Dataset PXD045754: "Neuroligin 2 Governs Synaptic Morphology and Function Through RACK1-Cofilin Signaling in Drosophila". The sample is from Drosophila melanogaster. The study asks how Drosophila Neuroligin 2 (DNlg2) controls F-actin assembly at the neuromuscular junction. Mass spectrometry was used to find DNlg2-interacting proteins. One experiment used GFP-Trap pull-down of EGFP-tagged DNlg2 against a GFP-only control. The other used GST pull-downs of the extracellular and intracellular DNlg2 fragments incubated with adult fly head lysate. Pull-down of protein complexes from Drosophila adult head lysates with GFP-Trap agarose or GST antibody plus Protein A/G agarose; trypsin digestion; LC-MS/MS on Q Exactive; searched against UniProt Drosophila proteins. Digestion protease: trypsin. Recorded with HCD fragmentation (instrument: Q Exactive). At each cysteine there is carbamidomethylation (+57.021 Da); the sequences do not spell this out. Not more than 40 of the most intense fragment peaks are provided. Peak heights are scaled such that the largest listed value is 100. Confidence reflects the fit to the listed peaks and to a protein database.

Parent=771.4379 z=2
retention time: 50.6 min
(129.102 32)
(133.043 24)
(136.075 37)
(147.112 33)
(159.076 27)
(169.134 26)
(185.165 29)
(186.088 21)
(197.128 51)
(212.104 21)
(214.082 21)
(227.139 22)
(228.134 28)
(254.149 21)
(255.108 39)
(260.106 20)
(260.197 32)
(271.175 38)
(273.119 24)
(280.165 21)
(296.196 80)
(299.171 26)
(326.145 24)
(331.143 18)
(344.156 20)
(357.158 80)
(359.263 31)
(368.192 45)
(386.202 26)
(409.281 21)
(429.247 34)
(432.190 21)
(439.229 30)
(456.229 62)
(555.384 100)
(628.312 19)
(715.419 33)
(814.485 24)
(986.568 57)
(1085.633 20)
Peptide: ASAGGLVTAVCPVVIK [firm, 99%]
Formula: C68H120N18O20S | Theoretical neutral mass: 1540.8647 Da | Matched intensity: 66% | Cleavages seen: 10 of 15 | From protein: BcDNA.GH08860 (Tps1, Q9Y119) | Location: 44-59 | Taxon: Drosophila melanogaster | Order not shown by the fragments: A1-S2, A3-G5, T8-A9, P12-V13
Assignments: 555.384 y5 | 296.196 int. PVV | 357.158 int. VCP | 456.229 int. VCPV | 986.568 y9 | 715.419 y6 | 147.112 y1 | 129.102 y1-18 | 260.197 y2 | 359.263 y3 | 439.229 b6-18 | 228.134 int. GGL | 159.076 b2 | 299.171 int. AGGL | 133.043 imm C(cam) | 273.119 int. SAGG | 326.145 b5-18 | 814.485 y7 | 409.281 int. PVVI | 186.088 int. AGG | 212.104 b3-18 | 432.190 int. TAVC | 344.156 b5 | 1085.633 y10 | 331.143 int. AVC